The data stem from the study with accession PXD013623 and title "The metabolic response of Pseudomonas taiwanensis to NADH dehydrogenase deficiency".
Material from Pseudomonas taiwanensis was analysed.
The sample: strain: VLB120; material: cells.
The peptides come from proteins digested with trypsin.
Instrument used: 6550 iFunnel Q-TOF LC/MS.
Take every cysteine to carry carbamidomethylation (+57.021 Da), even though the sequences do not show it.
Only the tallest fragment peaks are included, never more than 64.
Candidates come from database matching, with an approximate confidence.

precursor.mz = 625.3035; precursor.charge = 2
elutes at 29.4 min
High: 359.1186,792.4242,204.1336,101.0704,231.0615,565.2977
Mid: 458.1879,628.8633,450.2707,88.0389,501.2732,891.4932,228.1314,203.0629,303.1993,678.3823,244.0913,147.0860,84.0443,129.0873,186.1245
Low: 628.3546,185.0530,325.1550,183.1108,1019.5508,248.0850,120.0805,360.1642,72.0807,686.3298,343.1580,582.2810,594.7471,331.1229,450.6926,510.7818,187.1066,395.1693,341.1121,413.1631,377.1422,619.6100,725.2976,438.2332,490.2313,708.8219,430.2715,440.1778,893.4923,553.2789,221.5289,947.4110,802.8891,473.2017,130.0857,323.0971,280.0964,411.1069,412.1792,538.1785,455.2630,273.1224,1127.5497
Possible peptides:
  DDQVNIDFVGK (0.99)
Mods: none
Formula: C54H84N14O20
Calculated monoisotopic mass: 1248.5986 Da
Mass error: -4.9 ppm
Explained intensity: 67%
Cleavages seen: 8 of 10
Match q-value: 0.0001
Source protein: Trigger factor (tig, A0A7L9GAA9)
Position in protein: 161-171
Taxon: Pseudomonas taiwanensis
Observed mass: 1248.592 Da
Order taken from the database: G10-K11
Fragment assignments:
m/z 72.08: imm. V
m/z 84.04: imm. Q-NH3
m/z 88.04: a1
m/z 101.07: imm. Q
m/z 120.08: imm. F
m/z 130.09: y1-NH3
m/z 186.12: y2-H2O
m/z 187.11: y2-NH3
m/z 204.13: y2
m/z 231.06: b2
m/z 244.09: int. DQ
m/z 303.20: y3
m/z 331.12: a3
m/z 341.11: b3-H2O
m/z 343.16: int. DQV
m/z 359.12: b3
m/z 440.18: b4-H2O
m/z 450.27: y4
m/z 455.26: int. QVNI
m/z 458.19: b4
m/z 490.23: int. NIDF
m/z 501.27: y9-H2O^2
m/z 565.30: y5
m/z 678.38: y6
m/z 792.42: y7
m/z 891.49: y8
m/z 947.41: b8
m/z 1019.55: y9